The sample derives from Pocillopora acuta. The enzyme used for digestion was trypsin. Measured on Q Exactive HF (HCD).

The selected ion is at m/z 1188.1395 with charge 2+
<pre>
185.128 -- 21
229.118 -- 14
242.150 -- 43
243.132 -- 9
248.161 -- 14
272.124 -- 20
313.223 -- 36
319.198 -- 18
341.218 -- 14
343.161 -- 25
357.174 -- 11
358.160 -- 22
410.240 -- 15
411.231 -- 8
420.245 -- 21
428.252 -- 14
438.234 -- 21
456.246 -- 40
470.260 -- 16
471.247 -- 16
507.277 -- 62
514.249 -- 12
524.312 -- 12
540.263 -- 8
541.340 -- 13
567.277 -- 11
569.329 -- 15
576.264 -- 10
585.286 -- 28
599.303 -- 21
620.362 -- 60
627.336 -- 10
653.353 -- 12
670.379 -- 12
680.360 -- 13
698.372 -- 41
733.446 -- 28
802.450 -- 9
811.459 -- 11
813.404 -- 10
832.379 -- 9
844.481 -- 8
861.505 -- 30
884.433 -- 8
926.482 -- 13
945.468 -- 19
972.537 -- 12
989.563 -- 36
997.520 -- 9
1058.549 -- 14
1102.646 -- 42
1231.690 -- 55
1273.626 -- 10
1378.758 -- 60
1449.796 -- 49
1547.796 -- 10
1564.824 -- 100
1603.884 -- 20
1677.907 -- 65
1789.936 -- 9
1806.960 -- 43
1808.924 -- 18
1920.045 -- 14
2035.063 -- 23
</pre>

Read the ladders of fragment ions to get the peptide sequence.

Precursor: m/z 1188.1395; charge: 2+; neutral mass: 2374.264 Da.

From a start of water plus a proton (19.018), the y ions read from the C-terminal end:
y2 248.161: +229.143 = a gap that fits K + T (order open)
y3 319.198: +71.037 = A
y4 420.245: +101.047 = T
y5 507.277: +87.032 = S
y6 620.362: +113.085 = L/I
y7 733.446: +113.084 = L/I
y8 861.505: +128.059 = Q
y9 989.563: +128.058 = Q
y10 1102.646: +113.083 = L/I
y11 1231.690: +129.044 = E
y12 1378.758: +147.068 = F
y13 1449.796: +71.038 = A
y14 1564.824: +115.028 = D
y15 1677.907: +113.083 = L/I
y16 1806.960: +129.053 = E
y17 1920.045: +113.085 = L/I
y18 2035.063: +115.018 = D
Gap from the last y ion to MH+: 340.21 = a stretch of undetermined residues

With a proton (1.007) as the starting point, the b ladder from the N-terminus reads:
b2 185.128: +184.121 = a gap that fits A + L/I (order open)
b3 242.150: +57.022 = G
b4 341.218: +99.068 = V
b5 456.246: +115.028 = D
b6 569.329: +113.083 = L/I
b7 698.372: +129.043 = E
b8 811.459: +113.087 = L/I
b9 926.482: +115.023 = D
b10 997.520: +71.038 = A
b12 1273.626: +276.106 = a gap that fits E + F (order open)

Putting the steps together: [184.121 Da]GVDLELDAFELQQLLSTA[229.143 Da]. This is not a full sequence. Any L could be I.

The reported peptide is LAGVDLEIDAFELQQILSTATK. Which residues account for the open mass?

184.121 = LA (calculated 184.121)
229.143 = TK (calculated 229.143)
Total: 2374.263 Da calculated, 2374.264 Da from the precursor.

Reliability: 0.99
Peak identities:
185.128 → b2
229.118 → int(DL)
242.150 → b3
248.161 → y2
272.124 → int(GVD)
313.223 → a4
319.198 → y3
341.218 → b4
343.161 → int(AGVD)
358.160 → int(DLE)
420.245 → y4
428.252 → a5
438.234 → b5-H2O
456.246 → b5
471.247 → int(DLEI)
507.277 → y5
569.329 → b6
620.362 → y6
670.379 → a7
680.360 → b7-H2O
698.372 → b7
733.446 → y7
811.459 → b8
844.481 → y8-NH3
861.505 → y8
926.482 → b9
972.537 → y9-NH3
989.563 → y9
997.520 → b10
1102.646 → y10
1231.690 → y11
1273.626 → b12
1378.758 → y12
1449.796 → y13
1547.796 → y14-NH3
1564.824 → y14
1677.907 → y15
1789.936 → y16-NH3
1806.960 → y16
1920.045 → y17
2035.063 → y18